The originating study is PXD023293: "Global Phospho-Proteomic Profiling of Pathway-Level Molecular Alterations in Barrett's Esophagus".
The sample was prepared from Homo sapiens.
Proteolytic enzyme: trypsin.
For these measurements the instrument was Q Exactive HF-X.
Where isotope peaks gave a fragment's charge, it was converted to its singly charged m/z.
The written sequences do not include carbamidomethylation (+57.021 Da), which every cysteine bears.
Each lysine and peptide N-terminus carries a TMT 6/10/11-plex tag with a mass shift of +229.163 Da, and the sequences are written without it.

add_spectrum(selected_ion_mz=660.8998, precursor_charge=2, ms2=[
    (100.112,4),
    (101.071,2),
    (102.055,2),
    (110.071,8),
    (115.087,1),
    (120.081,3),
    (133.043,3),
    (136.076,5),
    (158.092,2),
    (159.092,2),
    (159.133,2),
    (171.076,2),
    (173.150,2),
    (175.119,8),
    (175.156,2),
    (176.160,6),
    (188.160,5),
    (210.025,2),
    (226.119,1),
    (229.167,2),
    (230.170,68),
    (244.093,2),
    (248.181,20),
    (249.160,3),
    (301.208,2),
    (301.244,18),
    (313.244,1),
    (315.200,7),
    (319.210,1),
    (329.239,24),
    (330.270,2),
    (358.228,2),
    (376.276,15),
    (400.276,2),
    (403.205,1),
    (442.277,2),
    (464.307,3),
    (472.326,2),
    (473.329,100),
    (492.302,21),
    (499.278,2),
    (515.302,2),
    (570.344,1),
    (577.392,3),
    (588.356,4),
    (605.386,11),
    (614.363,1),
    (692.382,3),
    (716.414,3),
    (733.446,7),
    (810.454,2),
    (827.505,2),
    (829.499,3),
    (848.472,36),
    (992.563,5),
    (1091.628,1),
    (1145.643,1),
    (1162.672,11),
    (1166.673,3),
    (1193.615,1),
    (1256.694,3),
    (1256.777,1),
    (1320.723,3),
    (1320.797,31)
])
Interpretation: VYIQDPK
P(correct): 0.99
Mods: only the fixed ones | Molecular formula: C56[13C]8H103N11[15N]2O16 | Calculated mass: 1319.7855 Da | Backbone bonds with an ion: 6 of 6 | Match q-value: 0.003 | Protein: Alpha-2-macroglobulin (A2M, P01023) | Organism: Homo sapiens
Ion assignments:
- 101.07: imm. Q
- 136.08: imm. Y
- 230.17: cleaved tag
- 244.09: internal QD
- 301.24: a_1
- 329.24: b_1
- 376.28: y_1
- 464.31: a_2
- 473.33: y_2
- 492.30: b_2
- 570.34: y_3-H2O
- 577.39: a_3
- 588.36: y_3
- 605.39: b_3
- 716.41: y_4
- 733.45: b_4
- 829.50: y_5
- 848.47: b_5
- 992.56: y_6
- 1320.80: precursor